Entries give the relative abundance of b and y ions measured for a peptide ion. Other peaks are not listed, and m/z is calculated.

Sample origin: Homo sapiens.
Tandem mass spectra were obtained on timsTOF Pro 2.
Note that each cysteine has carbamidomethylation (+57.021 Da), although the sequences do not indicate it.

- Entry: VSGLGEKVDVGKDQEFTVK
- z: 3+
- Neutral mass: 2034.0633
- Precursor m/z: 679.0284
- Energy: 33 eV
#  ProductMz  height  annotation
1  244.1292  20.4  b3
2  497.7638  24.3  y8^2
3  526.2745  100.0  y9^2
4  575.8088  60.2  y10^2
5  623.3399  22.3  y5
6  642.8433  11.7  b13^2
7  671.3723  53.4  b7
8  682.8564  22.3  y12^2
9  770.4407  57.3  b8
10  811.4252  23.3  y14^2
11  839.9360  39.8  y15^2
12  866.4254  60.2  y7
13  885.4677  9.7  b9
14  896.4780  42.7  y16^2
15  924.9887  81.5  y17^2
16  968.5048  43.7  y18^2
17  984.5360  53.4  b10
18  994.5204  54.3  y8
19  1051.5419  24.3  y9
//

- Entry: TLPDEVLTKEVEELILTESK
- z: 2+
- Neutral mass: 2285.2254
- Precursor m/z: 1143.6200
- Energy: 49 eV
#  ProductMz  height  annotation
1  464.2351  50.0  y4
2  577.3192  37.5  y5
3  997.5565  100.0  b9
4  1289.6835  17.9  y11
5  1631.9102  17.9  y14
//

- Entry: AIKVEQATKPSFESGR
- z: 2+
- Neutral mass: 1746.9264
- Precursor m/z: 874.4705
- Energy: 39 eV
#  ProductMz  height  annotation
1  319.1725  20.6  y3
2  412.2918  38.1  b4
3  541.3344  19.0  b5
4  669.3930  41.3  b6
5  682.3155  8.7  y6
6  740.4301  46.0  b7
7  779.3682  19.0  y7
8  841.4778  21.4  b8
9  907.4632  8.7  y8
10  969.5728  11.1  b9
11  1008.5109  8.7  y9
12  1079.5480  100.0  y10
13  1153.6576  16.7  b11
14  1207.6066  26.2  y11
15  1336.6492  31.0  y12
16  1429.7686  16.7  b13
17  1435.7175  25.4  y13
18  1573.8220  27.0  b15
//